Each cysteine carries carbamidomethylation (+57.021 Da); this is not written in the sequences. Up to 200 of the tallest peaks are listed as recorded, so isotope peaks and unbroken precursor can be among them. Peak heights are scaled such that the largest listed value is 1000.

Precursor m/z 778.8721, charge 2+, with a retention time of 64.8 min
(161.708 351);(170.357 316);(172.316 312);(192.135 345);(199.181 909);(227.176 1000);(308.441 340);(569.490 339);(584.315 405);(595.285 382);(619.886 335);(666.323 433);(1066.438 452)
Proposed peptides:
* LLVTDM(ox)SDAEQYR | 0.90
PTMs: oxidation on M6
Theoretical neutral mass: 1555.7188 Da
Mass error: +6.9 ppm
Bond coverage: 3 of 12
From protein: Histone acetyltransferase type B catalytic subunit (HAT1, O14929)
Order not shown by the fragments: V3-D8, E10-R13
Ion assignments:
227.176: b2
199.181: a2
1066.438: y9-64
666.323: y5
595.285: y4

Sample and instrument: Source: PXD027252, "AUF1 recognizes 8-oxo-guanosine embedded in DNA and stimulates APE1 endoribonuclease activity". The sample material stems from Homo sapiens. The enzyme used for digestion was trypsin. Instrument used: Q Exactive. Fragmentation used: HCD.